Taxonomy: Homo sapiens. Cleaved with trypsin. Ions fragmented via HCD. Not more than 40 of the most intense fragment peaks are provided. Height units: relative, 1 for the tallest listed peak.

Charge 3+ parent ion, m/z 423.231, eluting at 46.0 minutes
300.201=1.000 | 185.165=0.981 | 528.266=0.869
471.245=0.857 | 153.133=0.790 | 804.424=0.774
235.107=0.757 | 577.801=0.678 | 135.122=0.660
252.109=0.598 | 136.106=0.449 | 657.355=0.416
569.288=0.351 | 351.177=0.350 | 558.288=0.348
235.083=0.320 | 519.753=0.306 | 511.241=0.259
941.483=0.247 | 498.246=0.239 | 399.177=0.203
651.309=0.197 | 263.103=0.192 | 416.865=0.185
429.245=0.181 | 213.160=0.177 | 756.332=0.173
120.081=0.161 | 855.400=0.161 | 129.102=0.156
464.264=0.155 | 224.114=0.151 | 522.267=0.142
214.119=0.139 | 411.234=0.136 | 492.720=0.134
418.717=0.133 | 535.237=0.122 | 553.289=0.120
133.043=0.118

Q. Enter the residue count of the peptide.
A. It has 10 residues.

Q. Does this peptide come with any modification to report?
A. Yes, specifically a heavy SILAC label on K10.

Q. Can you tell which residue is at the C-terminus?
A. Lysine [K].

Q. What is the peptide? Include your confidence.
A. LVNHFVEEFK[+6.0201] (prob. 99%)

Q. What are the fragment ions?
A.
* 120.08 = immonium F
* 135.12 = y1-H2O
* 136.11 = y1-NH3
* 153.13 = y1
* 185.17 = a2
* 213.16 = b2
* 214.12 = int VN
* 224.11 = int NH-CO
* 252.11 = int NH
* 300.20 = y2
* 351.18 = int VNH
* 399.18 = int NHF
* 411.23 = y3-H2O
* 429.25 = y3
* 464.26 = b4
* 471.25 = y7^2+
* 498.25 = int VNHF
* 519.75 = y8-NH3^2+
* 528.27 = y8^2+
* 558.29 = y4
* 569.29 = y9-NH3^2+
* 577.80 = y9^2+
* 657.36 = y5
* 804.42 = y6
* 941.48 = y7